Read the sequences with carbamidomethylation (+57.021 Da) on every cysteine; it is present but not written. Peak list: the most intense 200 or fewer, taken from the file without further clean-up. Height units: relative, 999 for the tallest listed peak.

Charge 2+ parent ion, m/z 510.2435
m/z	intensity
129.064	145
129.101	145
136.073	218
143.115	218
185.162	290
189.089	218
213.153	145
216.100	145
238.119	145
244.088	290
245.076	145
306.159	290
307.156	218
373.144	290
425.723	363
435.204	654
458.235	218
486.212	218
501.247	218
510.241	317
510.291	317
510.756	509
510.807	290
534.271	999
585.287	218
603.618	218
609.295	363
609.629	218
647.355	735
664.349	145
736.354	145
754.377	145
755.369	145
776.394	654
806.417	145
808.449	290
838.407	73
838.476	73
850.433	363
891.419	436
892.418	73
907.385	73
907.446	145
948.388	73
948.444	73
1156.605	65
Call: AGDELVEMR [99%]
Molecular formula: C41H70N12O16S
Monoisotopic mass: 1018.4753 Da
Precursor mass error: -2.8 ppm
Share of listed intensity explained: 47%
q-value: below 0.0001
Fragment assignments: y4 534.271, y5 647.355, y3 435.204, y6 776.394, y7 891.419, prec^2 510.241, b3 244.088, y2 306.159, b5 486.212, prec-H2O^2 501.247, b6 585.287, b2 129.064, a3 216.100, int(DE) 245.076, y7 isotope 892.418, y8 948.444

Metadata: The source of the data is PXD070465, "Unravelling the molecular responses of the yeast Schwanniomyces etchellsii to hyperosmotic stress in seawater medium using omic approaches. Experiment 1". The proteins underwent trypsin digestion. MS/MS acquired on TripleTOF 6600+.